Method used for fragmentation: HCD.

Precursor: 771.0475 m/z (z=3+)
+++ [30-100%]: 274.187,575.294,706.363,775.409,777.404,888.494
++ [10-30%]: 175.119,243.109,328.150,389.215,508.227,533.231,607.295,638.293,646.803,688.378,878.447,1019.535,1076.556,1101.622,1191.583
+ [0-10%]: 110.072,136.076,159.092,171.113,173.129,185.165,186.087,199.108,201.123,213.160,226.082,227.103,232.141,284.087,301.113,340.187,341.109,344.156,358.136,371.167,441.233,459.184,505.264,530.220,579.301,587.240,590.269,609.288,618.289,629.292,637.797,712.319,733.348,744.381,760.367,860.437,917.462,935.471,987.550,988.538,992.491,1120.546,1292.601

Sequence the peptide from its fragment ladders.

A precursor at m/z 771.0475 with charge 3+ means a neutral mass of 2310.121 Da.

y fragments, read from the C-terminus, starting with one water and one proton (19.018):
y1 175.119: +156.101 = R
y2 274.187: +99.068 = V
y3 389.215: +115.028 = D
y4 575.294: +186.079 = W
y5 688.378: +113.084 = L/I
y6 775.409: +87.031 = S
y7 888.494: +113.085 = L/I
y8 1019.535: +131.041 = M
y9 1076.556: +57.021 = G
y10 1191.583: +115.027 = D
The gap from the last y ion to the whole peptide (MH+) is 1119.54, which corresponds to a gap, not read here

b series from the N-terminal end, starting value H+ (1.007):
b2 243.109: +242.102 = possibly N + Q (order not shown)
b3 371.167: +128.058 = Q
b4 508.227: +137.060 = H
b5 607.295: +99.068 = V
b6 706.363: +99.068 = V
b7 777.404: +71.041 = A
b8 878.447: +101.043 = T
b9 935.471: +57.024 = G
b10 992.491: +57.020 = G
b11 1120.546: +128.055 = Q
b13 1292.601: +172.055 = possibly D + G (order not shown)

Putting the steps together: {242.102}QHVVATGGQDGMLSLWDVR. This is not a full sequence. Each L may be isoleucine.

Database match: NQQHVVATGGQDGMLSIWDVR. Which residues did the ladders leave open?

242.102: NQ, 242.102 by calculation
Its calculated mass is 2310.118 Da, and the precursor gives 2310.121.

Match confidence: 0.99
Assignments:
y_6 775.41
y_2 274.19
y_7 888.49
y_4 575.29
b_7 777.40
b_6 706.36
y_5 688.38
y_9 1076.56
b_5 607.30
b_13++ 646.80
y_10 1191.58
y_1 175.12
y_3 389.22
b_13-NH3++ 638.29
b_8 878.45
b_2 243.11
y_8 1019.54
b_4 508.23
b_8-H2O 860.44
b_13-H2O++ 637.80
b_10 992.49
int. GGQD 358.14
b_12-H2O++ 609.29
b_12++ 618.29
b_13 1292.60
a_5 579.30
int. GQD 301.11
b_9 935.47
int. LS-CO 173.13
int. LS 201.12
immonium W 159.09
b_7-NH3 760.37
b_11 1120.55
int. GQ 186.09
int. TGGQ 344.16
b_14++ 712.32
b_3 371.17
b_2-NH3 226.08
immonium H 110.07
int. VA 171.11
b_9-H2O 917.46
b_5-NH3 590.27